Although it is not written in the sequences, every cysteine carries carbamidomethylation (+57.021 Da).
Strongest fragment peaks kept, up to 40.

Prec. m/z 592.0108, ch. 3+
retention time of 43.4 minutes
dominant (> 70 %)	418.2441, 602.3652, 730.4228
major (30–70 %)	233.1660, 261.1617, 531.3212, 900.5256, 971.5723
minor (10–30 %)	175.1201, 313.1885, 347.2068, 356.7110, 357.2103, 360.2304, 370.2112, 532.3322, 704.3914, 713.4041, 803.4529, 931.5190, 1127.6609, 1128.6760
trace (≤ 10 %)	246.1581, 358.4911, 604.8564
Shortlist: {"VFIMGVGVAGLQAIATAR": "99%"}
PTMs: none
Molecular formula: C80H136N22O21S
Intensity explained: 85%
Cleavages seen: 12 of 17
Observed mass: 1773.011 Da
Order taken from the database: V1-I3, M4-V6, A13-I14
Peak assignments:
m/z 175.1201: y1
m/z 246.1581: y2
m/z 347.2068: y3
m/z 418.2441: y4
m/z 602.3652: y6
m/z 730.4228: y7
m/z 900.5256: y9
m/z 971.5723: y10
m/z 1127.6609: y12
m/z 360.2304: b3
m/z 704.3914: b7
m/z 803.4529: b8
m/z 931.5190: b10
m/z 713.4041: y7-NH3
m/z 356.7110: y7-H2O^2
m/z 604.8564: y13-H2O^2
m/z 233.1660: internal FI-CO
m/z 261.1617: internal FI
m/z 313.1885: internal LQA
m/z 370.2112: internal AGLQ

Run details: Species in the dataset: Methylocystis rosea SV97 and Methylocapsa palsarum. Conditions of this sample: strain: MG08; material: cells from filter culture. The protease here was trypsin. The mass spectrometer used was Orbitrap Exploris 480, with HCD as the fragmentation method.